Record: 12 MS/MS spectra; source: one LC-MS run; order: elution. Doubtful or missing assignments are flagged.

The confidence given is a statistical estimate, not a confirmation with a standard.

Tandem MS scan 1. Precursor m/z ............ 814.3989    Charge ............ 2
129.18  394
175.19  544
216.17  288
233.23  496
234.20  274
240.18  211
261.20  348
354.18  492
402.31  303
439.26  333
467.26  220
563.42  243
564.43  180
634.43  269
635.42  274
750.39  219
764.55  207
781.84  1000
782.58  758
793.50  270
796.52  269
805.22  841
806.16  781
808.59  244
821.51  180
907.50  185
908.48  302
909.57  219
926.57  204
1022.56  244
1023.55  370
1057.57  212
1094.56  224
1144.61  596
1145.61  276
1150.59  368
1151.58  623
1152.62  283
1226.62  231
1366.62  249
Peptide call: LFSQGADSSVASAN[+0.9840]GSK as its M+1 isotope
Certainty: leaning, 65%
Alternative assignments: LFSQGADSSVASANGSK as its M+2 isotope [doubtful, 25%]
Protein match: Centrosomal protein of 164 kDa (Cep164, Q5DU05) | Location: 284-300 | Organism: Mus musculus
Ions assigned, assuming the first: 129.18 = y1-H2O, 216.17 = y2-H2O, 233.23 = a2, 234.20 = y2, 261.20 = b2, 635.42 = y7, 805.22 = p-H2O++, 821.51 = y9, 908.48 = y10, 909.57 = y10 M+1, 1023.55 = y11, 1094.56 = y12, 1150.59 = b12, 1151.58 = y13, 1152.62 = y13 M+1, 1366.62 = y15

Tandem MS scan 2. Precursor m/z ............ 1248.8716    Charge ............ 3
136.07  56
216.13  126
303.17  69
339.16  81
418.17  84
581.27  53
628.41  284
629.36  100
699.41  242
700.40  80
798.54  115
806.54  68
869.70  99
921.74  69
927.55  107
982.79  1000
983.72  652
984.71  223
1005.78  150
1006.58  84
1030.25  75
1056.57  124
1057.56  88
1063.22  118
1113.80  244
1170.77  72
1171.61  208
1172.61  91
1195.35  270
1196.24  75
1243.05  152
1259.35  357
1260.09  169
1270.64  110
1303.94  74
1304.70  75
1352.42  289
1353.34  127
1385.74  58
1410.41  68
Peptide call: TNSDYEDTDGEGAYTDREGGPQ[+0.9840]DVDEEVAPTALAR
Certainty: tentative, 55%
Alternative assignments: TNSDYEDTDGEGAYTDREGGPQDVDEEVAPTALAR as its M+1 isotope [tentative, 40%]
Protein match: Tight junction protein ZO-3 (Tjp3, Q9QXY1) | Location: 795-829 | Organism: Mus musculus
Ions assigned, assuming the first: 136.07 = imm(Y), 216.13 = b2, 303.17 = b3, 418.17 = b4, 581.27 = b5, 628.41 = y6, 629.36 = y6 M+1, 699.41 = y7, 700.40 = y7 M+1, 798.54 = y8, 806.54 = y15++, 927.55 = y9, 1056.57 = y10, 1057.56 = y10 M+1, 1113.80 = y21++, 1171.61 = y11, 1172.61 = y11 M+1, 1195.35 = y22++, 1243.05 = p-H2O+++, 1259.35 = y24++, 1270.64 = y12, 1352.42 = y26++, 1385.74 = y13, 1410.41 = y27++

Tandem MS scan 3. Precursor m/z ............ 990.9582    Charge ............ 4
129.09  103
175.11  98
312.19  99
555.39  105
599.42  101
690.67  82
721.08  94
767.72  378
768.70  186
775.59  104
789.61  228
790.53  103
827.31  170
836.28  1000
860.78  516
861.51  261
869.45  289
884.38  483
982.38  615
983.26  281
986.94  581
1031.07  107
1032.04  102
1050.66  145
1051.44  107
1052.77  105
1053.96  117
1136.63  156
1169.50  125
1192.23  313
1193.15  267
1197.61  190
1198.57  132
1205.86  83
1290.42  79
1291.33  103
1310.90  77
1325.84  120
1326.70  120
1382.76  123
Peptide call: SASQDRLEDVTTHHPWPCSTSQDALSQLGQEGWHR as its M+1 isotope
Certainty: fairly confident, 85%
Alternative assignments: something else [doubtful, 15%]
Modifications: none | Cleavages seen: 12 of 34 | Protein match: Rho GTPase-activating protein 23 (Arhgap23, Q69ZH9) | Location: 314-348 | Organism: Mus musculus
Ions assigned: 175.11 = y1, 312.19 = y2, 555.39 = y4, 599.42 = y10++, 721.08 = b13++, 789.61 = b14++, 860.78 = b23+++, 869.45 = y7, 884.38 = b24+++, 982.38 = y8, 983.26 = y8 M+1, 1031.07 = b18++, 1050.66 = y19++, 1192.23 = y21++, 1197.61 = y10, 1198.57 = y10 M+1, 1290.42 = b23++, 1310.90 = y11, 1325.84 = b24++

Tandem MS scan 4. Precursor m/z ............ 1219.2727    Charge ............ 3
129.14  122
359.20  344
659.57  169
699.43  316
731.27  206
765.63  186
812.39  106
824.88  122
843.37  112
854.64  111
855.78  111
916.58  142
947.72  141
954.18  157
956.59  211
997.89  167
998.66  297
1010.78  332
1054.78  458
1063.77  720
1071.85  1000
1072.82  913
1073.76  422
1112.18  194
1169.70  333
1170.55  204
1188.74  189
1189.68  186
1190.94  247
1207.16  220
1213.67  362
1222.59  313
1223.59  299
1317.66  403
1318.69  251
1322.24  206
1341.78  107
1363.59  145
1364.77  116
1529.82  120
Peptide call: KREDAITQQNTIQNEAATLPDPGTSYLPQDPSR as its M+1 isotope
Certainty: tentative, 60%
Alternative assignments: something else [tentative, 40%]
Ions assigned: 359.20 = y3, 659.57 = y12++, 699.43 = y6, 765.63 = y14++, 812.39 = y7, 947.72 = b17-H2O++, 956.59 = b17++, 1054.78 = b19-H2O++, 1063.77 = b19++, 1112.18 = b20++, 1169.70 = b21++, 1317.66 = y12, 1318.69 = y12 M+1, 1529.82 = y14

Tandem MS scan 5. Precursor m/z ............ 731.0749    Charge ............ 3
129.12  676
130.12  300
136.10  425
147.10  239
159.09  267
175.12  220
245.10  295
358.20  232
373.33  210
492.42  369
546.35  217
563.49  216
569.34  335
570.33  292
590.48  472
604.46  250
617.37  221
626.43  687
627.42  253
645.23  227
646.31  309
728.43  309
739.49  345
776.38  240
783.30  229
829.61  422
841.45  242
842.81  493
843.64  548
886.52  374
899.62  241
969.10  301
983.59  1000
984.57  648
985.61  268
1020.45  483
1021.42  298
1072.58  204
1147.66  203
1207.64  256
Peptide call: RFIEKEIQYPFLGPVPTR as its M+1 isotope
Certainty: fairly confident, 90%
Modifications: none | Cleavages seen: 8 of 17 | Protein match: N-alpha-acetyltransferase 25, NatB auxiliary subunit (Naa25, Q8BWZ3) | Location: 743-760 | Organism: Mus musculus
Ions assigned: 129.12 = a1, 136.10 = imm(Y), 175.12 = y1, 373.33 = y3, 492.42 = y9++, 546.35 = b4, 569.34 = y5, 604.46 = b9++, 626.43 = y6, 627.42 = y6 M+1, 739.49 = y7, 783.30 = b12++, 886.52 = y8, 983.59 = y9, 984.57 = y9 M+1, 1207.64 = b9

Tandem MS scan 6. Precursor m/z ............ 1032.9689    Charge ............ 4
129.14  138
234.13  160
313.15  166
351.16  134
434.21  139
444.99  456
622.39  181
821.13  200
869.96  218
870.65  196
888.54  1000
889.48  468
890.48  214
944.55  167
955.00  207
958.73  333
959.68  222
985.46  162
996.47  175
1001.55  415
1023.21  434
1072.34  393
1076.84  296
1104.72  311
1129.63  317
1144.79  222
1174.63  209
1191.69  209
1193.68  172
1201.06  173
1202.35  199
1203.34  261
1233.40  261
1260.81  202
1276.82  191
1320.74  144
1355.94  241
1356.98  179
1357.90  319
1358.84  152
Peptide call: VNHVATPKEDTAFSDSSEQVNFDSEDSSCLPEDLSLSK as its M+1 isotope
Certainty: leaning, 80%
Alternative assignments: VNHVATPKEDTAFSDSSEQ[+0.9840]VNFDSEDSSCLPEDLSLSK [doubtful, 5%]; something else [doubtful, 15%]
Protein match: Zinc finger and BTB domain containing 21 (Zbtb21, E9Q444) | Location: 863-900 | Organism: Mus musculus
Ions assigned, assuming the first: 129.14 = y1-H2O, 234.13 = y2, 351.16 = b3, 434.21 = y4, 444.99 = y8++, 622.39 = b6, 870.65 = y8-H2O, 888.54 = y8, 889.48 = y8 M+1, 958.73 = b18++, 1001.55 = y9, 1072.34 = b20++, 1104.72 = y10, 1174.63 = b11-H2O or y11-NH3, 1191.69 = y11, 1193.68 = b22-H2O++

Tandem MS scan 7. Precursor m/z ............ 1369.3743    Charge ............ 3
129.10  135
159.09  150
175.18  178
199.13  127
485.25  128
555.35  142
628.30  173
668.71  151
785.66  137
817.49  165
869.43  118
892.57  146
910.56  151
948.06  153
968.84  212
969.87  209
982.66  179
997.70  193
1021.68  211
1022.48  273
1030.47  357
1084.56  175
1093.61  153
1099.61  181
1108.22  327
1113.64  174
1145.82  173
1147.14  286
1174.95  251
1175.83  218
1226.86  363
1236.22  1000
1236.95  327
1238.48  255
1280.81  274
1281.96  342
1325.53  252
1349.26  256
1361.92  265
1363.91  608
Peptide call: unassigned

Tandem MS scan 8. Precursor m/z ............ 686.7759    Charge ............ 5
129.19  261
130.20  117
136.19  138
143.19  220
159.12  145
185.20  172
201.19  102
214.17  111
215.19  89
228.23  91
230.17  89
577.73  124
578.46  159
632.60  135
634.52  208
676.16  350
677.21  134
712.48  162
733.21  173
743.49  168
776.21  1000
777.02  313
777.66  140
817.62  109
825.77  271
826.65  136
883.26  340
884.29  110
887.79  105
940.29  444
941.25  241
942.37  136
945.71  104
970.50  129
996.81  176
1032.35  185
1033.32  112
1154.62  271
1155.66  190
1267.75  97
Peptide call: AAAVDKLLAGDEIVAINDVSLSGFRQEAICLVK as its M+1 isotope
Certainty: leaning, 80%
Alternative assignments: something else [doubtful, 20%]
Ions assigned: 129.19 = y1-H2O, 143.19 = b2, 214.17 = b3, 228.23 = y2-H2O, 577.73 = b12++, 632.60 = y11++, 634.52 = b13++, 676.16 = y12++, 776.21 = b16++, 883.26 = y16++ or y25+++, 940.29 = b19++ or y17++, 996.81 = y18++, 1032.35 = y19++, 1154.62 = b12, 1155.66 = b12 M+1, 1267.75 = b13

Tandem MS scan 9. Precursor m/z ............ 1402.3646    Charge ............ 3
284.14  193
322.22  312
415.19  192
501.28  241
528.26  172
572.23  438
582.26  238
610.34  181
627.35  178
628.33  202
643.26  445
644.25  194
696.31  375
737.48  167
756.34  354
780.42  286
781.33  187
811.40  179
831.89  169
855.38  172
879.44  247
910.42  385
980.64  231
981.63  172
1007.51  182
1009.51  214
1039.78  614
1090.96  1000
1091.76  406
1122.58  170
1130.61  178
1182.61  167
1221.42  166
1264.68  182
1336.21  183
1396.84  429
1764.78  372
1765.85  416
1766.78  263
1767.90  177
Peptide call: LAGGNDVGIFVAGIQEGTSAEQEGLQEGDQILKVNTQDFR as its M+1 isotope
Certainty: tentative, 55%
Alternative assignments: something else [tentative, 45%]
Ions assigned: 322.22 = y2, 528.26 = b6, 610.34 = b7-NH3, 627.35 = b7, 780.42 = y6, 781.33 = y6 M+1, 831.89 = y14++, 879.44 = y7, 1007.51 = y8, 1122.58 = b23++, 1264.68 = y35+++, 1336.21 = b27++, 1396.84 = y25++

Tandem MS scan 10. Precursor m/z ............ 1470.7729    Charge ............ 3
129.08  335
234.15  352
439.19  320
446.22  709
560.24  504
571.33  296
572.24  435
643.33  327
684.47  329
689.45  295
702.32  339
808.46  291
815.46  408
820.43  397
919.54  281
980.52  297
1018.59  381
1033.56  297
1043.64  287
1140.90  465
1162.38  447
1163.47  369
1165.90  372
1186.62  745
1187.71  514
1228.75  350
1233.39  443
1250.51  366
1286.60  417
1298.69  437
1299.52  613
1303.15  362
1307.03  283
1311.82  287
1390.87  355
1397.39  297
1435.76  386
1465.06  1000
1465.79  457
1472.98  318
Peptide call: QIIDQDKHALLDVTPNAVDRLNYAQWYPIVVFLNPDSK as its M+1 isotope
Certainty: fairly confident, 85%
Alternative assignments: something else [doubtful, 15%]
Modifications: none | Cleavages seen: 10 of 37 | Protein match: Tight junction protein 1 (Tjp1, P39447) | Location: 696-733 | Organism: Mus musculus
Ions assigned: 129.08 = y1-H2O, 234.15 = y2, 446.22 = y4, 560.24 = y5, 820.43 = y7, 919.54 = y8, 1018.59 = y9, 1162.38 = y19++, 1228.75 = y11, 1233.39 = y32+++, 1390.87 = b12

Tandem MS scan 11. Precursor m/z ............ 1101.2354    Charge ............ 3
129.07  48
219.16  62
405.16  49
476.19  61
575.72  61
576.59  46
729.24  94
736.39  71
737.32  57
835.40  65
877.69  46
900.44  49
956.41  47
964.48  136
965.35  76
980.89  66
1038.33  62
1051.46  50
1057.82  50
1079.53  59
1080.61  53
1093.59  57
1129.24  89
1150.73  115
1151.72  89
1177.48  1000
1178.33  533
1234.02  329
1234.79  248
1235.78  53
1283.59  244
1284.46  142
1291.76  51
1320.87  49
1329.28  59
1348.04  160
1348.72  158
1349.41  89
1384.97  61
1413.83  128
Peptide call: AFADAMEVIPSTLAENAGLNPISTVTELRN[+0.9840]R
Certainty: doubtful, 20%
Alternative assignments: AFADAMEVIPSTLAENAGLNPISTVTELRNR as its M+1 isotope [doubtful, 20%]; AFADAMEVIPSTLAEN[+0.9840]AGLNPISTVTELRNR [doubtful, 20%]; AFADAMEVIPSTLAENAGLN[+0.9840]PISTVTELRNR [doubtful, 15%]; something else [doubtful, 25%]
Ions assigned, assuming the first: 219.16 = b2, 405.16 = b4, 476.19 = b5, 736.39 = b7, 835.40 = b8, 1129.24 = y21++, 1177.48 = y22++, 1234.02 = y23++, 1283.59 = y24++, 1348.04 = y25++, 1413.83 = y26++

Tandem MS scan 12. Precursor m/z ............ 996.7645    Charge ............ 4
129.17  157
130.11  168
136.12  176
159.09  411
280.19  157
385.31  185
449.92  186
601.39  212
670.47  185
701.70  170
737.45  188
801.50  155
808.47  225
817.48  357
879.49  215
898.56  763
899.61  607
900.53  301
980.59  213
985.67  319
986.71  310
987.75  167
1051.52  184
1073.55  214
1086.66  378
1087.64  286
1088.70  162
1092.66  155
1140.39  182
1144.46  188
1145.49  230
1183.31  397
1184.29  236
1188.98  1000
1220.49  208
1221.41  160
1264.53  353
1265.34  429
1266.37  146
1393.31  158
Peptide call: KGGVTSAPQNGFWAVSLWYGKEYWALTSPMTALPLR as its M+1 isotope
Certainty: tentative, 55%
Alternative assignments: KGGVTSAPQN[+0.9840]GFWAVSLWYGKEYWALTSPMTALPLR [doubtful, 30%]; something else [doubtful, 15%]
Protein match: Zinc finger protein RFP (Trim27, Q62158) | Location: 395-430 | Organism: Mus musculus
Ions assigned, assuming the first: 136.12 = imm(Y), 159.09 = imm(W), 385.31 = y3, 449.92 = y8++, 601.39 = b7, 670.47 = y6, 701.70 = b14++, 801.50 = y7, 808.47 = b9-H2O, 898.56 = y8, 980.59 = b11-NH3, 985.67 = y9, 1086.66 = y10, 1087.64 = y10 M+1, 1264.53 = b23++

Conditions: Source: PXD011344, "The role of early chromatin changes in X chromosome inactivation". Origin (species): Mus musculus. Sample details: strain: TX1072 female embryonic stem cell line or derived clone; material: embryonic stem cell nuclear extract; extract: anti-FLAG immunoprecipitation, on-bead digest. The digest was prepared with trypsin. Fragmentation was carried out by HCD, with Orbitrap Fusion as the instrument. MS2 resolution: low (0.5 m/z tolerance).